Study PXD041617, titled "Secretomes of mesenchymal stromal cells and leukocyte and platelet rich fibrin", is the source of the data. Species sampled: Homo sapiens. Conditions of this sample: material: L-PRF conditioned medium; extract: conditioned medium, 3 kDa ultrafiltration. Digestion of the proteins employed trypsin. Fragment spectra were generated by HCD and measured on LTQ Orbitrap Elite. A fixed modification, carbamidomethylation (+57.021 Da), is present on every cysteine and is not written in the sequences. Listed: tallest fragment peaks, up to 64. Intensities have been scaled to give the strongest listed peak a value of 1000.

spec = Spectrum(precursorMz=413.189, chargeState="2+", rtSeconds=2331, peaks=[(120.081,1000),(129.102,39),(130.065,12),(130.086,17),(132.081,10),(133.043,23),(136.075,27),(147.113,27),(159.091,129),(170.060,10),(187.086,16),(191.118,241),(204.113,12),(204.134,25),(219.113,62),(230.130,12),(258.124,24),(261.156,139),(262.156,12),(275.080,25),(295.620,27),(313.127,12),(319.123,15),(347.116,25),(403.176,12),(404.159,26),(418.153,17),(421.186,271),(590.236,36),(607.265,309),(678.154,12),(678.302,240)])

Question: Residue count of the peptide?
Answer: 7 amino acid residues.

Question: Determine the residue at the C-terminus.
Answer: The residue is lysine (K).

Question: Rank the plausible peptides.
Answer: FAWCGGK
Match confidence: 99%
Could also be: none found

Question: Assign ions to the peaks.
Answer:
120.08 → imm(F)
129.10 → y1-H2O+
130.09 → y1-NH3+
133.04 → imm(C(cam))
147.11 → y1+
159.09 → imm(W)
191.12 → a2+
204.13 → y2+
219.11 → b2+
230.13 → AW-CO internal
258.12 → AW internal
261.16 → y3+
275.08 → CGG internal
295.62 → y5-NH3++
319.12 → WC-CO internal
347.12 → WC internal
403.18 → y4-H2O+
404.16 → y4-NH3+
418.15 → AWC internal
421.19 → y4+
590.24 → y5-NH3+
607.27 → y5+
678.30 → y6+

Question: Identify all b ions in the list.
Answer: b2.

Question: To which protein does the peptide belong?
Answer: Macrophage-capping protein (CAPG, P40121), residues 175 to 181.